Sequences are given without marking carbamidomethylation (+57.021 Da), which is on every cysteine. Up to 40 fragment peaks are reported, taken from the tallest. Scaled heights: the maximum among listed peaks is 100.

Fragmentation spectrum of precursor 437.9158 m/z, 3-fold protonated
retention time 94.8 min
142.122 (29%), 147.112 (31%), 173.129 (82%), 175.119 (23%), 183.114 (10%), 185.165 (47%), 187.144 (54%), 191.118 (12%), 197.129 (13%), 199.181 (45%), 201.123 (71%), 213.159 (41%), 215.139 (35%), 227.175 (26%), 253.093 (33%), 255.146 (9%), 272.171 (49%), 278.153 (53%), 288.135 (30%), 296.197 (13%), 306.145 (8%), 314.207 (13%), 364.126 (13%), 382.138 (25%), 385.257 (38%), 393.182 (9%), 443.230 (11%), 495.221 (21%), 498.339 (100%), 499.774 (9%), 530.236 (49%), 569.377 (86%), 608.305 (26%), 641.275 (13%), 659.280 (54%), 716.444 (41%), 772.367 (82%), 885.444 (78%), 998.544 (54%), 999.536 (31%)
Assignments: 147.112 y1 +K, 278.153 y2 +M, 393.182 y3 +D, 530.236 y4 +H, 659.280 y5 +E, 772.367 y6 +I, 885.444 y7 +L, 443.230 y7++, 998.544 y8 +L, 499.774 y8++, 215.139 b2 +LT, 314.207 b3 +V, 641.275 y5-H2O, 197.129 b2-H2O, 296.197 b3-H2O, 187.144 a2, 364.126 int(EHD-H2O), 382.138 int(EHD), 495.221 int(IEHD)
Putative peptide: LTVLLIEHDMK (99%)
Monoisotopic mass: 1310.7268 Da | Error: -0.9 ppm | Share of listed intensity explained: 43% | Protein match: High-affinity branched-chain amino acid ABC transporter ATP-binding protein LivG (livG, A0A1Z3N534) | Protein positions: 210-220 | Taxon: Bdellovibrio bacteriovorus

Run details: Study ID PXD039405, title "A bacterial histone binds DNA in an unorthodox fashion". The protein sample was treated with trypsin for digestion. Fragmentation = HCD.